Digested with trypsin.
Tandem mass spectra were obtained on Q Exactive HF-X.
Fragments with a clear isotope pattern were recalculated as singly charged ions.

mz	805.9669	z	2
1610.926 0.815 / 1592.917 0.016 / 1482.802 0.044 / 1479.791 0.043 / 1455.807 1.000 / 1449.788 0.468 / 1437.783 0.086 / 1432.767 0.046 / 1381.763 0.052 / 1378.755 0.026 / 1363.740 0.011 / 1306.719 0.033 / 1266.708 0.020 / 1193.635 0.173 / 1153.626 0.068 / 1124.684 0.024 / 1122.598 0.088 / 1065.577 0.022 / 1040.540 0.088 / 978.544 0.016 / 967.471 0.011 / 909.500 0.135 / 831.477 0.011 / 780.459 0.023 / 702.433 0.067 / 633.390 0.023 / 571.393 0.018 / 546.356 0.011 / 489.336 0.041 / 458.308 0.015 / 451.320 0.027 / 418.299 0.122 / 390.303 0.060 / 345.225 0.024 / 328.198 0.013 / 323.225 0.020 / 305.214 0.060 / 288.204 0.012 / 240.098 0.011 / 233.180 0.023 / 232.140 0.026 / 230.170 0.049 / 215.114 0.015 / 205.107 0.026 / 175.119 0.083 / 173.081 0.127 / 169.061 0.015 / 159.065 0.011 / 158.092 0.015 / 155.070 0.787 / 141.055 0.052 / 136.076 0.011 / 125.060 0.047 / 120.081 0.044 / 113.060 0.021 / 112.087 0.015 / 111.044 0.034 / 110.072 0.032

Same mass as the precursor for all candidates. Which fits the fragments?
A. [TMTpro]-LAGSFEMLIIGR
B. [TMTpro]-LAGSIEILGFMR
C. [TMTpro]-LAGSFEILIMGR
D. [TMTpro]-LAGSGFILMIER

[TMTpro]-LAGSFEMLIIGR, candidate A. Matches (b and y ions) = 20 for A, 9 for B, 14 for C and 9 for D.

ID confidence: 99%
Interpreted peaks:
175.119	y1
232.140	y2
345.225	y3
458.308	y4
571.393	y5
702.433	y6
831.477	y7
978.544	y8
1065.577	y9
1122.598	y10
1193.635	y11
418.299	b1
489.336	b2
546.356	b3
633.390	b4
780.459	b5
909.500	b6
1040.540	b7
1153.626	b8
1266.708	b9
158.092	y1-NH3
215.114	y2-NH3
328.198	y3-NH3
390.303	a1
1610.926	p
112.087	imm. R-NH3
120.081	imm. F
305.214	whole tag